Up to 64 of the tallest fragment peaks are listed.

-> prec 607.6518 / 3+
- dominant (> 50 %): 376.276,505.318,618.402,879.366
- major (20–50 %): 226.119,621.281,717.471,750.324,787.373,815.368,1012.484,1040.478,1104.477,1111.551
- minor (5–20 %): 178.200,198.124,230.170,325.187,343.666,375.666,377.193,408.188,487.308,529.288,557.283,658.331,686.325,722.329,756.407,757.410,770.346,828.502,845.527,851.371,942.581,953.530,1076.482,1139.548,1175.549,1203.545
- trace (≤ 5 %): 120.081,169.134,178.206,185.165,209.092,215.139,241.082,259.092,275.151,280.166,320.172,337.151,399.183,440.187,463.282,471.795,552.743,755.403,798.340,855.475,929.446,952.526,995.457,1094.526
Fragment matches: y1 376.276; y2 505.318; y3 618.402; y4 717.471; y5 845.527; y6 942.581; y6 2+ 471.795; b2 320.172; b3 377.193; b5 621.281; b6 750.324; b6 2+ 375.666; b7 879.366; b7 2+ 440.187; b9 1104.477; b9 2+ 552.743; b10 1203.545; y2-H2O 487.308; y5-NH3 828.502; y6-NH3 2+ 463.282; b5-CH4SO 557.283; b6-CH4SO 686.325; b7-CH4SO 815.368; b9-CH4SO 1040.478; b10-CH4SO 1139.548; a6 722.329; a7 851.371; a9 1076.482; a10 1175.549; internal-PQ-CO 198.124; internal-PQ 226.119; internal-EE-H2O 241.082; internal-EE 259.092; internal-PQV 325.187; intact tag 230.170
Peptide: RYGPM(ox)EEPQVIEK(tmt) (95%)
Calculated monoisotopic mass: 1819.9341 Da
Error: -0.3 ppm
Explained intensity: 77%
Backbone bonds with an ion: 10 of 12
Taxon: Mus musculus

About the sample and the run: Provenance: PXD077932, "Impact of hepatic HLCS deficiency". Species of origin: Mus musculus. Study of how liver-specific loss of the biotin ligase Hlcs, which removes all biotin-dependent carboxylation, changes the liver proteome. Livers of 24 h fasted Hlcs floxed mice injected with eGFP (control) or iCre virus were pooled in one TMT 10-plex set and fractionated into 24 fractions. Experimental condition: run type: fraction series; material: liver; genotype: Hlcs floxed; time: 24 h fasted; tmt mix: eGFP-injected control and iCre-injected Hlcs liver knockout; fraction: 5. Enzymatic digestion was performed using trypsin. Spectra were acquired by HCD fragmentation; the instrument was Orbitrap Fusion Lumos.